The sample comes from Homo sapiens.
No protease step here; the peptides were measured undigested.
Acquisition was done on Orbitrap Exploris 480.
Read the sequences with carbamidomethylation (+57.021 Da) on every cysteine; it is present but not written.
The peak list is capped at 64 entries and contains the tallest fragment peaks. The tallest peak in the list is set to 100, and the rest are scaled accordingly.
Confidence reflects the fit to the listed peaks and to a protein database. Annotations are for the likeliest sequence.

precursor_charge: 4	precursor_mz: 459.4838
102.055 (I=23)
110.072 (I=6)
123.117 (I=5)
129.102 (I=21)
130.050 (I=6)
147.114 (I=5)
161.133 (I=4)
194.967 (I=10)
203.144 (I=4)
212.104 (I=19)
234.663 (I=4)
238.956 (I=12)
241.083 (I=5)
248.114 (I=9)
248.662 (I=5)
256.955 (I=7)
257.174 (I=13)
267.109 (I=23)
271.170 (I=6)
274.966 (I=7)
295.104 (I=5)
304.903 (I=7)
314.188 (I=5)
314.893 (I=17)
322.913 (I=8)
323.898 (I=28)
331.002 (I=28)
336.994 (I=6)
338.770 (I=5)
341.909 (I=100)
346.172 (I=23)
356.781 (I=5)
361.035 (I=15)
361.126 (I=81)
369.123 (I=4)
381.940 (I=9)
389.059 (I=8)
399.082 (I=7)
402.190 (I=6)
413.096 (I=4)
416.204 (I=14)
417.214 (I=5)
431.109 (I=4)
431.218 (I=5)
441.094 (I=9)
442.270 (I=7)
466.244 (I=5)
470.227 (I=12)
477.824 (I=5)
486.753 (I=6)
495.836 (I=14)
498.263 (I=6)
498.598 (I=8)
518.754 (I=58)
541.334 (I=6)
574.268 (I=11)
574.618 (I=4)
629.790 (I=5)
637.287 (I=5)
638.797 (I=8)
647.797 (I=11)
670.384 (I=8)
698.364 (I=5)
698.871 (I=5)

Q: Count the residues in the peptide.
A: Its length is 16 residues.

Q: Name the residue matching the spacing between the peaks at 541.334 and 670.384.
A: Taking the difference yields 129.050, in agreement with glutamate (E), residue mass 129.043.

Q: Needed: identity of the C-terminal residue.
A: K, that is, lysine.

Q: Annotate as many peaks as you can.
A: 147.11 y1; 637.29 y5; 470.23 y8++; 518.75 y9++; 346.17 y9+++; 647.80 y11++; 574.62 y15+++; 442.27 b4; 541.33 b5; 271.17 b5++; 670.38 b6; 129.10 y1-H2O; 486.75 y9-CH4SO++; 574.27 y10-H2O++; 638.80 y11-H2O++; 698.36 b13-NH3++; 102.06 imm E; 698.87 b13-NH3++ M+1

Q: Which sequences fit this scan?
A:
1. LKEAVEEPSSKDVM[+15.9949]EK (confidence 0.99)